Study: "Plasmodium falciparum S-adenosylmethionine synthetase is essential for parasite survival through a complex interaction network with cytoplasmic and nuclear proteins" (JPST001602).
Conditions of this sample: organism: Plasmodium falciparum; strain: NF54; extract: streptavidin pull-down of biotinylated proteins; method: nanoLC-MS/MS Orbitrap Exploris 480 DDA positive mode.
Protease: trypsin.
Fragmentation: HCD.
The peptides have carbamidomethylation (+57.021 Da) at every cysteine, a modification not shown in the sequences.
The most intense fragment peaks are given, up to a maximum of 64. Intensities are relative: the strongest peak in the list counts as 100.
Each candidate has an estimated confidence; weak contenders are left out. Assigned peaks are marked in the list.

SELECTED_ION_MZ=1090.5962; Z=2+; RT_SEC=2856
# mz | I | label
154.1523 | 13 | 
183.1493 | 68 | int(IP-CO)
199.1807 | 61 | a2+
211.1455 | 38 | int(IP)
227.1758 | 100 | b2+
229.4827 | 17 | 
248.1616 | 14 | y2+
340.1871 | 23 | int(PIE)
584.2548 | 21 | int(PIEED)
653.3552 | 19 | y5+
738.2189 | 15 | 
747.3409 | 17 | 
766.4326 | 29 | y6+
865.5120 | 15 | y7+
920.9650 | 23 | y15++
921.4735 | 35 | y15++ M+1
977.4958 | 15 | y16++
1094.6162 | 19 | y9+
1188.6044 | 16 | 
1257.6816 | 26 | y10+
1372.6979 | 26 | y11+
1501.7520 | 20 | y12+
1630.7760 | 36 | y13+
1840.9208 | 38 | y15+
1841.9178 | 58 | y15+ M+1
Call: LIIPIEEDYTQVLYEITK 0.99
Modifications: none; Molecular formula: C102H162N20O32; Theoretical neutral mass: 2179.1664 Da; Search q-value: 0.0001; Residues whose order the peaks leave open: P4-I5, T10-Q11, Y14-I16, T17-K18